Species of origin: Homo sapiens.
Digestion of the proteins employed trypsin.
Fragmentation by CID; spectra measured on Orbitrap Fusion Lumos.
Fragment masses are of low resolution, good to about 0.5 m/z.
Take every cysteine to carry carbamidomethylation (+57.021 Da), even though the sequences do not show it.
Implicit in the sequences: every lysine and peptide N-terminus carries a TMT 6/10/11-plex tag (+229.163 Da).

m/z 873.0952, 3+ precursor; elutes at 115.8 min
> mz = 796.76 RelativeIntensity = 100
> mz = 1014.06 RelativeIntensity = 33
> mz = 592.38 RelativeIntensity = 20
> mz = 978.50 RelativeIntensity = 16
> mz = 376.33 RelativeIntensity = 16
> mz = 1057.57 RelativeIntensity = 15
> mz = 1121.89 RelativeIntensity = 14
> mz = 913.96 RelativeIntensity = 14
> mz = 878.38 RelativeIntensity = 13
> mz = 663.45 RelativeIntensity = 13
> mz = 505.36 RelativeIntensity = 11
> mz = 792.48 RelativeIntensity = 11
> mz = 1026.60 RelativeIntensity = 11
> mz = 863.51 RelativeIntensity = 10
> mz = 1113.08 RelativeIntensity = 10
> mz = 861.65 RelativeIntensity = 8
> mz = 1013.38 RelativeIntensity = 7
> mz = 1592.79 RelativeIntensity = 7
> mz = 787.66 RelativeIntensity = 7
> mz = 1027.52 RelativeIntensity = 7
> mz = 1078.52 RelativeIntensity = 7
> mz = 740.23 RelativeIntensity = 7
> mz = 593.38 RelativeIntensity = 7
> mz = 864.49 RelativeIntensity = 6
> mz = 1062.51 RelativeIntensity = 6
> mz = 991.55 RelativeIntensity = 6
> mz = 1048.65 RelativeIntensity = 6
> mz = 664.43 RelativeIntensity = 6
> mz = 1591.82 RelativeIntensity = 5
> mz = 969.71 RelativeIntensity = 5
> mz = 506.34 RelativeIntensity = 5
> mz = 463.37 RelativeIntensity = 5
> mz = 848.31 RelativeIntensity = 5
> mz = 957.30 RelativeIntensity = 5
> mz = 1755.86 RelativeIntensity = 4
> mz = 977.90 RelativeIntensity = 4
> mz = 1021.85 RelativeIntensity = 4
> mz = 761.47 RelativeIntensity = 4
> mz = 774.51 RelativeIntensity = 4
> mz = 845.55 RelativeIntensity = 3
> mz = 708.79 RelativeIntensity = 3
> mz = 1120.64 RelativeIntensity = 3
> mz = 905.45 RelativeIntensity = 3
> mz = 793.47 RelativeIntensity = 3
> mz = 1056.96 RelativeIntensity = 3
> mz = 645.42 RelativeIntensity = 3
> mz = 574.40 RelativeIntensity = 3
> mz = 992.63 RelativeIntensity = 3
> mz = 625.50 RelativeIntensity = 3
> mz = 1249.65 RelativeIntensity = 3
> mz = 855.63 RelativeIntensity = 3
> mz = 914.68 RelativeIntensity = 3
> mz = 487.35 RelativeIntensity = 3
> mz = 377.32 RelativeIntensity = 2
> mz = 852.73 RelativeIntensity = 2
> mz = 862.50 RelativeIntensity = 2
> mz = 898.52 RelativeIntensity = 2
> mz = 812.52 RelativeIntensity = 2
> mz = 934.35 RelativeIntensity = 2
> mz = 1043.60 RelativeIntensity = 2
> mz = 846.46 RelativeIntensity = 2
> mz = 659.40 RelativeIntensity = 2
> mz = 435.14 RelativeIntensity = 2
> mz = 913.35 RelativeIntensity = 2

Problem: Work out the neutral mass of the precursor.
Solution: 2616.264 Da. Working: subtract the proton mass 1.00728 from the m/z, then multiply by 3.

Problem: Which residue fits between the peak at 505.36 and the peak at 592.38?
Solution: That is a gap of 87.02, so it matches serine (S) (residue mass 87.03).

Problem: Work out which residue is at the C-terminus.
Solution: K, that is, lysine.

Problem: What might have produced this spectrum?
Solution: QQQFTEEEDNLYAEASEK, confident

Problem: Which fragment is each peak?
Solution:
y1: 376.33
y1 M+1: 377.32
y2-H2O: 487.35
y2: 505.36
y2 M+1: 506.34
y3-H2O: 574.40
y3: 592.38
y3 M+1: 593.38
y4-H2O: 645.42
y4: 663.45
y4 M+1: 664.43
b4: 761.47
y5-H2O: 774.51
y5: 792.48
y5 M+1: 793.47
b11 2+: 796.76
y6: 863.51
y6 M+1: 864.49
y13 2+ or b12 2+: 878.38
b14 2+: 977.90
b6: 991.55
b6 M+1: 992.63
y7: 1026.60
y7 M+1: 1027.52
b7: 1120.64
b17 2+ or y17-H2O 2+: 1121.89
b8: 1249.65
b11: 1591.82
y13: 1755.86

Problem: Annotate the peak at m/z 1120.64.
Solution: The annotation at m/z 1120.64 is b7, which stands for the first 7 residues (QQQFTEE), charge 1+.

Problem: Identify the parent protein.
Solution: Centrosome-associated protein 350 (CEP350, Q5VT06), residues 2697 to 2714.

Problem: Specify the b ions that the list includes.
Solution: b4, b6, b7, b8, b11 and b14.